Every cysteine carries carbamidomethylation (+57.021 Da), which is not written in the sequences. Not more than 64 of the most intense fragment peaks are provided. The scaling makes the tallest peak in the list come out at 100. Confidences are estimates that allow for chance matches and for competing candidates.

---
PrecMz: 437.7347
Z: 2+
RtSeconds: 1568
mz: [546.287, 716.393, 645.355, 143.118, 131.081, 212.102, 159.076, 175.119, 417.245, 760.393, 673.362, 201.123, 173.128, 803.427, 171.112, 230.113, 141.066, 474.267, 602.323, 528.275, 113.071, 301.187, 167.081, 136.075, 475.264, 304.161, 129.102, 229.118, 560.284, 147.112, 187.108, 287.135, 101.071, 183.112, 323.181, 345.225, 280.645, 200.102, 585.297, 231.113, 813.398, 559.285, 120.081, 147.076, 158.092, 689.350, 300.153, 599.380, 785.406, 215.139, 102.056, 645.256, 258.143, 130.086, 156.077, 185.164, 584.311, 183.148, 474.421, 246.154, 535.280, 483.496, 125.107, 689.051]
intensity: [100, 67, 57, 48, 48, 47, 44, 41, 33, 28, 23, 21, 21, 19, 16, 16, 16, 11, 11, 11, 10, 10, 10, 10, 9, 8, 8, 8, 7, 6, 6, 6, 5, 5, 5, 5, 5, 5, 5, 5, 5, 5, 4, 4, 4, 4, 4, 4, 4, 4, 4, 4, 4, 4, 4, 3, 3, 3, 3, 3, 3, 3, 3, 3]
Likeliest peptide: ASAVEIER - very high
Elemental formula: C36H63N11O14
Error: -0.9 ppm
Intensity explained: 67%
Backbone bonds with an ion: 7 of 7
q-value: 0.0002
Protein match: AMP-dependent synthetase/ligase domain-containing protein (AXG93_333s1060, A0A176VUG2)
Species: Marchantia polymorpha
Measured neutral mass: 873.455 Da
Residues whose order the peaks leave open: none
Peak labels:
* 102.056 = E immonium
* 131.081 = a2
* 141.066 = b2-18
* 143.118 = int(AV-28)
* 158.092 = y1-17
* 159.076 = b2
* 171.112 = int(AV)
* 175.119 = y1
* 212.102 = b3-18
* 229.118 = int(VE)
* 230.113 = b3
* 258.143 = int(SAV)
* 287.135 = y2-17
* 300.153 = int(AVE)
* 304.161 = y2
* 323.181 = y5^2
* 417.245 = y3
* 528.275 = y4-18
* 546.287 = y4
* 645.355 = y5
* 716.393 = y6
* 785.406 = y7-18
* 803.427 = y7
Probable second peptide in the scan: LSAQEVAR (2+, m/z 437.24): b2 201.123, y2 246.154, y3 345.225, y4 474.267, y5 602.323, y6 673.362, y7 760.393

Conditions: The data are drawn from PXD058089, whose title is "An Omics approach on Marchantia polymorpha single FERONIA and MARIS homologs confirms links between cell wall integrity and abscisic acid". Organism of origin: Marchantia polymorpha. Sample conditions: run type: fraction series; material: thallus with rhizoids; pooled conditions: Tak-1, Tak-2, Mpfer-1, Mpmri-1; extract: strong cation exchange fractionation; fraction: SCX fraction 5. Proteins were subjected to digestion with trypsin. Instrument used: Q Exactive Plus. Fragmentation used: HCD.